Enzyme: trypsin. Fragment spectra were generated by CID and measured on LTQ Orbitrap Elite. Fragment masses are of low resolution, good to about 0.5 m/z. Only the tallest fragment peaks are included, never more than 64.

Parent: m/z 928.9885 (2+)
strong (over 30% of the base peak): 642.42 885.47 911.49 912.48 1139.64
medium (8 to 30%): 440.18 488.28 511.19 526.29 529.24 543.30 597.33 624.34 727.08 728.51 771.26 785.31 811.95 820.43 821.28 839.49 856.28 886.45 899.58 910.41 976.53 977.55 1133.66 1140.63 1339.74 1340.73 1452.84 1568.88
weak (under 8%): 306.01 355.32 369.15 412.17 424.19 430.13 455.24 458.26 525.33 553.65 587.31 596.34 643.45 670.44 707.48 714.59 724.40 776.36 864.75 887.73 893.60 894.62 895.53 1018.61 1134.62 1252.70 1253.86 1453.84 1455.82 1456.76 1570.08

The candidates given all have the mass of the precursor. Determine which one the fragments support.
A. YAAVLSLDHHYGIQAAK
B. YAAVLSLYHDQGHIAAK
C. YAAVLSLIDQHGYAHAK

Option B, YAAVLSLYHDQGHIAAK. For the b and y ions, the match counts are 15 for A, 22 for B and 13 for C.

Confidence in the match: 0.99
Ions assigned: 587.31 [b6-H2O]; 596.34 [y6]; 670.44 [y12++]; 707.48 [y7-NH3]; 724.40 [y7]; 727.08 [y13++]; 728.51 [b13++]; 820.43 [b15++]; 839.49 [y8]; 856.28 [b16++]; 976.53 [y9]; 977.55 [y9 13C]; 1018.61 [b9]; 1133.66 [b10]; 1134.62 [b10 13C]; 1139.64 [y10]; 1140.63 [y10 13C]; 1252.70 [y11]; 1253.86 [y11 13C]; 1339.74 [y12]; 1340.73 [y12 13C]; 1452.84 [y13]; 1453.84 [y13 13C]; 1455.82 [b13]; 1456.76 [b13 13C]; 1568.88 [b14]